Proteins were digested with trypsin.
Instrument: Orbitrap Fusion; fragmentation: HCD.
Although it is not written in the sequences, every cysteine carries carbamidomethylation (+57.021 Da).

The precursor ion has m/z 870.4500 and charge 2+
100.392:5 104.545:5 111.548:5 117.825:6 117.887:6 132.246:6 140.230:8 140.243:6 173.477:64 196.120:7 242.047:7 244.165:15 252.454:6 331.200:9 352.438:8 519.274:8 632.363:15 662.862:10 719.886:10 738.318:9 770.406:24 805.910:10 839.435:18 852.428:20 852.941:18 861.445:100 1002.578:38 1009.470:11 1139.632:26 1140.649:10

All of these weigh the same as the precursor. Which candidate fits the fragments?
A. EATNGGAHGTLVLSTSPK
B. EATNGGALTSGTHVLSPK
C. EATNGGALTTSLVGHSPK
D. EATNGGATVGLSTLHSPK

Choose A, EATNGGAHGTLVLSTSPK.

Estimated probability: 0.99
Interpreted peaks:
244.17: y2
331.20: y3
519.27: y5
632.36: y6
1002.58: y10
1139.63: y11
662.86: y14²⁺
719.89: y15²⁺
770.41: y16²⁺
738.32: b8
1009.47: b11
861.45: p-H2O²⁺